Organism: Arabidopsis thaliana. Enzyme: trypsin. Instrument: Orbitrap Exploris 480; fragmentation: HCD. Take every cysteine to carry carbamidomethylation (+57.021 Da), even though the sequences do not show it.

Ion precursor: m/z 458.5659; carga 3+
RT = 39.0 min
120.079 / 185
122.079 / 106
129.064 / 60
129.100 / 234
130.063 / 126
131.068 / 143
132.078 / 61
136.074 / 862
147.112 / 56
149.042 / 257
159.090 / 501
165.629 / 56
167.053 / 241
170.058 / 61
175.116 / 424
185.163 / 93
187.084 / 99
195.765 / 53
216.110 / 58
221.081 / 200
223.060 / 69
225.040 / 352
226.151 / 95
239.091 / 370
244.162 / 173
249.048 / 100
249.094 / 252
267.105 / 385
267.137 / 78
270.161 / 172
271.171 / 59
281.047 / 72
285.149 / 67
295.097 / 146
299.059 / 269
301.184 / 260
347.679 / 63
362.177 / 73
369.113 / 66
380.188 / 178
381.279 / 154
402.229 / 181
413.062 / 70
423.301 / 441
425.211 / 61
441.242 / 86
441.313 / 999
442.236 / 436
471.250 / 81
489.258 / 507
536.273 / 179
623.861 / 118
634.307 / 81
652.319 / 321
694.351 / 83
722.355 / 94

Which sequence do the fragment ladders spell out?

Converting the precursor at m/z 458.5659 (3+) to neutral mass gives 1372.676 Da.

The y series goes from the C-terminus, and its starting value is water plus a proton (19.018):
y1 147.112: +128.094 = K
y2 244.162: +97.050 = P
y3 301.184: +57.022 = G
y4 402.229: +101.045 = T
y5 489.258: +87.029 = S
y6 652.319: +163.061 = Y
MH+ exceeds the last y ion by 721.36, corresponding to an open gap

The b series goes from the N-terminus, and its starting value is a proton (1.007):
b2 267.105: +266.098 = possibly E + H
b3 380.188: +113.083 = L/I
b? 536.273: +156.085 = possibly R, or G + V
b? 722.355: +186.082 = W

That gives {266.098}L{156.085}WYSTGPK; these steps do not settle the rest. Mass does not tell L from I, so L stands for either.

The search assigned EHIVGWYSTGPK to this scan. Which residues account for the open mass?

266.098 = EH (calculated 266.102)
156.085 = VG (calculated 156.090)
Calculated mass 1372.678 Da; observed 1372.676 Da.

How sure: confident
Annotated peaks:
136.074: imm. Y
489.258: y5
159.090: imm. W
267.105: b2
652.319: y6
301.184: y3
249.094: b2-H2O
129.100: y1-H2O
402.229: y4
536.273: b5
380.188: b3
244.162: y2
226.151: y2-H2O
722.355: b6
634.307: y6-H2O
471.250: y5-H2O
362.177: b3-H2O
147.112: y1